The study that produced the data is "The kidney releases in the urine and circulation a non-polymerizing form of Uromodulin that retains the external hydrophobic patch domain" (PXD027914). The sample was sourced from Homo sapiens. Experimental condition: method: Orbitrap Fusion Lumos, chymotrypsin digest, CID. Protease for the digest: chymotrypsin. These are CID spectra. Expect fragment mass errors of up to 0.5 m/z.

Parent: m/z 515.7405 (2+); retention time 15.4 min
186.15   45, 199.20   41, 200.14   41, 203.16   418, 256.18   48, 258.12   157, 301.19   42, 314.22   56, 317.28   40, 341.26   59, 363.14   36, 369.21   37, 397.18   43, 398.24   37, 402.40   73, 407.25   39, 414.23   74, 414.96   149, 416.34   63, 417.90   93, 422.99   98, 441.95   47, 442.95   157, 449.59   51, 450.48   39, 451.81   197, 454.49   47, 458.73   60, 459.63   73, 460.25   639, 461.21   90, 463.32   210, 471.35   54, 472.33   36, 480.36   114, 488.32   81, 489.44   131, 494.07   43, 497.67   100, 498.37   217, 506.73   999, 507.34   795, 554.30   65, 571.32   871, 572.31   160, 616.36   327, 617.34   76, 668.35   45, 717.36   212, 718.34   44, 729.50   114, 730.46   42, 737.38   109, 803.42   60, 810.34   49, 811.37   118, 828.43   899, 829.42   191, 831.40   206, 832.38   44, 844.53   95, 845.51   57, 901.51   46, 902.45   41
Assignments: 200.14 = b3, 203.16 = y2, 314.22 = b4, 363.14 = y3, 397.18 = b5-H2O, 414.96 = b8^2, 416.34 = y7^2, 442.95 = y8-H2O^2, 451.81 = y8^2, 460.25 = y4, 461.21 = y4 M+1, 463.32 = b9^2, 480.36 = y9^2, 506.73 = prec-H2O^2, 554.30 = b6-NH3, 571.32 = b6, 572.31 = b6 M+1, 616.36 = y5, 617.34 = y5 M+1, 668.35 = b7, 717.36 = y6, 718.34 = y6 M+1, 810.34 = b8-H2O, 811.37 = b8-NH3, 828.43 = b8, 829.42 = b8 M+1, 831.40 = y7, 832.38 = y7 M+1
Best match: AGANTRPC(cam)PS (99%)
Molecular formula: C40H67N15O15S; Theoretical neutral mass: 1029.4662 Da; Precursor error: +0.3 ppm; Cleavages seen: 9 of 9; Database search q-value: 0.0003; Termini: one end was not made by the enzyme